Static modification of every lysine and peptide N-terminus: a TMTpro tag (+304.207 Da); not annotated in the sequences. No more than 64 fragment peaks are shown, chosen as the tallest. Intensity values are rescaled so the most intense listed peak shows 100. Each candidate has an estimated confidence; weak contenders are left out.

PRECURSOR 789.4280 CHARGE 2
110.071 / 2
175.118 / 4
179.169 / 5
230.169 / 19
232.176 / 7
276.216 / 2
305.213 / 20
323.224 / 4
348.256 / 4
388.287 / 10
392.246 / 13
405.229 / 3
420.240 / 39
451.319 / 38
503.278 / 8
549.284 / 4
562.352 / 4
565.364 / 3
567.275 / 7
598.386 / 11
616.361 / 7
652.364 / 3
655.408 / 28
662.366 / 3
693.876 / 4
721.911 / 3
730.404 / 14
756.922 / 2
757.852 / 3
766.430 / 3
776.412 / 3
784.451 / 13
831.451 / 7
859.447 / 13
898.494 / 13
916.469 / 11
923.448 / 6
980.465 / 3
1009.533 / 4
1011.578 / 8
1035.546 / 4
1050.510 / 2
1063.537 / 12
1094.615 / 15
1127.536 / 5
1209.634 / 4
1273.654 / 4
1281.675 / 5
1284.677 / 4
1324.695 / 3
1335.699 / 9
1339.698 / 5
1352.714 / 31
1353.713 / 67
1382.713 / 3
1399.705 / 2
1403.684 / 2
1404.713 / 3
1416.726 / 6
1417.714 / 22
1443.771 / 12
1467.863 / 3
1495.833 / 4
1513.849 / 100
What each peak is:
| m/z | ion |
|---|---|
| 305.213 | intact tag |
| 392.246 | a_1+ |
| 420.240 | b_1+ |
| 451.319 | y_1+ |
| 503.278 | b_2-CH4SO+ |
| 567.275 | b_2+ |
| 598.386 | y_2+ |
| 616.361 | b_3-CH4SO+ |
| 652.364 | a_3+ |
| 655.408 | y_3+ |
| 730.404 | b_4-CH4SO+ |
| 784.451 | y_4+ |
| 859.447 | b_5-CH4SO+ |
| 898.494 | y_5+ |
| 916.469 | b_6-CH4SO+ |
| 923.448 | b_5+ |
| 980.465 | b_6+ |
| 1011.578 | y_6+ |
| 1063.537 | b_7-CH4SO+ |
| 1094.615 | y_7-CH4SO+ |
| 1127.536 | b_7+ |
First choice: DM[+15.9949]LNEGFK
Conf.: firm, 99%
Modified residues: oxidation on M2
Theoretical neutral mass: 1576.8416 Da
Precursor mass error: -0.1 ppm
Intensity explained: 42%
Organism: Mus musculus

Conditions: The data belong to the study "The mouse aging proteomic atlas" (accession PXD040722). Sample from Mus musculus. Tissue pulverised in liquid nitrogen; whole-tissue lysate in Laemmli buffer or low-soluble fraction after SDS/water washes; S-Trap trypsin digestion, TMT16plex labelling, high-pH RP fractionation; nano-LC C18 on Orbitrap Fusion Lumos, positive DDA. Experimental condition: strain: C57BL/6J; genotype: wild type; mixed in run: ages 6, 15, 24 and 30 months. Peptides were generated by digestion with trypsin. The instrument was Orbitrap Fusion Lumos.